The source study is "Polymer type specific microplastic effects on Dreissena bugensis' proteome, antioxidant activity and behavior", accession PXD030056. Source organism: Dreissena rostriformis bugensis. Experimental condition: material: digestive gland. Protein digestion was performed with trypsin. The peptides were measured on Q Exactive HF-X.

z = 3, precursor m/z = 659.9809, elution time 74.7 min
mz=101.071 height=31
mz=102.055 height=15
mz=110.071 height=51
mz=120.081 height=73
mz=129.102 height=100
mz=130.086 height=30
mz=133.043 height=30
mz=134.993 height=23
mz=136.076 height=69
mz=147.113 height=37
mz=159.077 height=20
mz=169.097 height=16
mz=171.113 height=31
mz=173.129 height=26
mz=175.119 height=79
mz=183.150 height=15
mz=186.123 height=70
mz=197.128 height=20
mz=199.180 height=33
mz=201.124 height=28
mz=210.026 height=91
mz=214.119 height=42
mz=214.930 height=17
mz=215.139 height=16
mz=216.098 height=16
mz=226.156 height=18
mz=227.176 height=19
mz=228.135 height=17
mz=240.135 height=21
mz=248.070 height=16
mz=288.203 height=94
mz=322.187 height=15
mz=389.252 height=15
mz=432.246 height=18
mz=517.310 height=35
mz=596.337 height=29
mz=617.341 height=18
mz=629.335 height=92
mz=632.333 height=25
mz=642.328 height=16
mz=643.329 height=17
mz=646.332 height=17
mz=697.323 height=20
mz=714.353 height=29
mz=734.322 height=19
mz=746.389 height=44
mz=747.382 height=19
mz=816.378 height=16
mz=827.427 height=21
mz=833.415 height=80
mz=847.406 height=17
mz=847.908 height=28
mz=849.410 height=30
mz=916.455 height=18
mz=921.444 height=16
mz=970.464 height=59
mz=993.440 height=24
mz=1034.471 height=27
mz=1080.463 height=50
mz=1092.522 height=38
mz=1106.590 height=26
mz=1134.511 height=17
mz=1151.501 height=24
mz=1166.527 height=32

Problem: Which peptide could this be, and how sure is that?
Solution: VNQDGSLLASC(+57.02)SNDQTLR (99%)

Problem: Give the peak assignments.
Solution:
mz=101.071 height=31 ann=Q immonium
mz=102.055 height=15 ann=?
mz=110.071 height=51 ann=?
mz=120.081 height=73 ann=?
mz=129.102 height=100 ann=?
mz=130.086 height=30 ann=?
mz=133.043 height=30 ann=C(cam) immonium
mz=134.993 height=23 ann=?
mz=136.076 height=69 ann=?
mz=147.113 height=37 ann=?
mz=159.077 height=20 ann=?
mz=169.097 height=16 ann=?
mz=171.113 height=31 ann=?
mz=173.129 height=26 ann=?
mz=175.119 height=79 ann=y(1)
mz=183.150 height=15 ann=?
mz=186.123 height=70 ann=a(2)
mz=197.128 height=20 ann=?
mz=199.180 height=33 ann=?
mz=201.124 height=28 ann=?
mz=210.026 height=91 ann=?
mz=214.119 height=42 ann=b(2)
mz=214.930 height=17 ann=?
mz=215.139 height=16 ann=?
mz=216.098 height=16 ann=?
mz=226.156 height=18 ann=?
mz=227.176 height=19 ann=?
mz=228.135 height=17 ann=?
mz=240.135 height=21 ann=?
mz=248.070 height=16 ann=?
mz=288.203 height=94 ann=y(2)
mz=322.187 height=15 ann=?
mz=389.252 height=15 ann=y(3)
mz=432.246 height=18 ann=?
mz=517.310 height=35 ann=y(4)
mz=596.337 height=29 ann=?
mz=617.341 height=18 ann=?
mz=629.335 height=92 ann=?
mz=632.333 height=25 ann=y(5)
mz=642.328 height=16 ann=?
mz=643.329 height=17 ann=?
mz=646.332 height=17 ann=?
mz=697.323 height=20 ann=b(7)-NH3
mz=714.353 height=29 ann=b(7)
mz=734.322 height=19 ann=?
mz=746.389 height=44 ann=y(6)
mz=747.382 height=19 ann=?
mz=816.378 height=16 ann=y(7)-NH3
mz=827.427 height=21 ann=b(8)
mz=833.415 height=80 ann=y(7)
mz=847.406 height=17 ann=?
mz=847.908 height=28 ann=?
mz=849.410 height=30 ann=?
mz=916.455 height=18 ann=?
mz=921.444 height=16 ann=?
mz=970.464 height=59 ann=?
mz=993.440 height=24 ann=y(8)
mz=1034.471 height=27 ann=?
mz=1080.463 height=50 ann=y(9)
mz=1092.522 height=38 ann=?
mz=1106.590 height=26 ann=?
mz=1134.511 height=17 ann=?
mz=1151.501 height=24 ann=y(10)
mz=1166.527 height=32 ann=?

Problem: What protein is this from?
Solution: Lissencephaly-1 homolog (DPMN_033976, A0A9D4M714, Dreissena polymorpha), residues 240 to 257.

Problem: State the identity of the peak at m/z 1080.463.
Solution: The peak at m/z 1080.463 is y(9): the last 9 residues (SCSNDQTLR), charge 1+.

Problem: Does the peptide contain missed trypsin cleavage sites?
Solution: Zero missed sites.

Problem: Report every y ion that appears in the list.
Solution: y1, y2, y3, y4, y5, y6, y7, y8, y9 and y10.